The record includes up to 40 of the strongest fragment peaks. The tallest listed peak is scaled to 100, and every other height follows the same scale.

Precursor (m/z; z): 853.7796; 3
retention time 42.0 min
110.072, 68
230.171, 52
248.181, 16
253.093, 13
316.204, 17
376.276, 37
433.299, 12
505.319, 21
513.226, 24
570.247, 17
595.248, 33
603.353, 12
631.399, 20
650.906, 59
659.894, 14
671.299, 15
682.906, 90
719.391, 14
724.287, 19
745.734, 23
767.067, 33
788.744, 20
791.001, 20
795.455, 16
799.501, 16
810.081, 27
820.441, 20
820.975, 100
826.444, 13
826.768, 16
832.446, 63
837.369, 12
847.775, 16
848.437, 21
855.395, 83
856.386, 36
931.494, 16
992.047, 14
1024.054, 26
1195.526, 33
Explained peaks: 110.072 is immonium H | 230.171 is tag ion | 513.226 is y4 | 570.247 is y5 | 595.248 is internal-PSTGHD | 671.299 is y6 | 682.906 is b8^2 | 795.455 is b11^2 | 832.446 is prec-CH4SO^3 | 837.369 is y8-H2O | 847.775 is prec-H2O^3 | 855.395 is y8 | 1024.054 is b16^2 | 1195.526 is y12
Top candidate: (+229.16)-AM(+15.99)EGIFIK(+229.16)PGADPSTGHDEL - 90%
Elemental formula: C107[13C]8H181N25[15N]2O36S; Precursor mass error: +3.0 ppm; Matched intensity: 47%; Cleavages seen: 6 of 19; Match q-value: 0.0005; From protein: Stromal cell-derived factor 2-like 1 (Sdf2l1, D4A9Y0); Protein positions: 201-220

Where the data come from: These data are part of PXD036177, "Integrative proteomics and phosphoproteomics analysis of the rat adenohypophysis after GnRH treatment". The sample under study is from Rattus norvegicus. Conditions of this sample: material: adenohypophysis; multiplexed conditions: negative control and GnRH (gonadorelin) treated. The digest was prepared with trypsin. Measured on Q Exactive HF (HCD).